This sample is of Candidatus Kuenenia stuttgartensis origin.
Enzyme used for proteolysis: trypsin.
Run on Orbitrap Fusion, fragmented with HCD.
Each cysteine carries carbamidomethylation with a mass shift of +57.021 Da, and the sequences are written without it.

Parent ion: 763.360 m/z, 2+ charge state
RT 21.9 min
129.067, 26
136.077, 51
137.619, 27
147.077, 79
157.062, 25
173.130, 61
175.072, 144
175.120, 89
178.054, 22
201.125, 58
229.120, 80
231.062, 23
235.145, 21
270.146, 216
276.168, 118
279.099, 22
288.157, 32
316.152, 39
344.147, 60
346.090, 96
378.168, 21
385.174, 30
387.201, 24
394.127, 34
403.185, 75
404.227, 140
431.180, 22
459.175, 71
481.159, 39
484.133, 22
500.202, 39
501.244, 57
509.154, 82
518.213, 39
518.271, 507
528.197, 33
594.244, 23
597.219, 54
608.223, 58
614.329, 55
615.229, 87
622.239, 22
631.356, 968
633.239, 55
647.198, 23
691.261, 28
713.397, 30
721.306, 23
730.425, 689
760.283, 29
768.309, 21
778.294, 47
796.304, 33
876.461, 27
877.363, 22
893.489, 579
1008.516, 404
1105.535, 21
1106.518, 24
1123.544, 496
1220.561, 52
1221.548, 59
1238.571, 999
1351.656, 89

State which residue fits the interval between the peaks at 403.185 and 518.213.
Gap: 115.028 | Match: aspartate (D) | Residue mass: 115.027

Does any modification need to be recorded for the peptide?
Negative.

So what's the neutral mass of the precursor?
1524.705 Da, calculated as (m/z − 1.00728) × 2.

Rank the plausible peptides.
* SSIDDDYVLNQTR (secure, 99%)

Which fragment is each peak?
136.077 is imm(Y), 147.077 is a2, 157.062 is b2-H2O, 173.130 is SI-CO internal, 175.072 is b2, 175.120 is y1, 201.125 is SI internal, 229.120 is ID internal, 231.062 is DD internal, 270.146 is b3-H2O, 276.168 is y2, 279.099 is DY internal, 288.157 is b3, 316.152 is SID internal, 344.147 is IDD internal, 346.090 is DDD internal, 378.168 is DYV internal, 385.174 is b4-H2O, 387.201 is y3-NH3, 394.127 is DDY internal, 403.185 is b4, 404.227 is y3, 431.180 is SIDD internal, 459.175 is IDDD internal, 500.202 is b5-H2O, 501.244 is y4-NH3, 509.154 is DDDY internal, 518.213 is b5, 518.271 is y4, 614.329 is y5-NH3, 615.229 is b6-H2O, 631.356 is y5, 633.239 is b6, 713.397 is y6-NH3, 730.425 is y6, 768.309 is a7, 778.294 is b7-H2O, 796.304 is b7, 876.461 is y7-NH3, 877.363 is b8-H2O, 893.489 is y7, 1008.516 is y8, 1105.535 is y9-H2O, 1106.518 is y9-NH3, 1123.544 is y9, 1220.561 is y10-H2O, 1221.548 is y10-NH3, 1238.571 is y10, 1351.656 is y11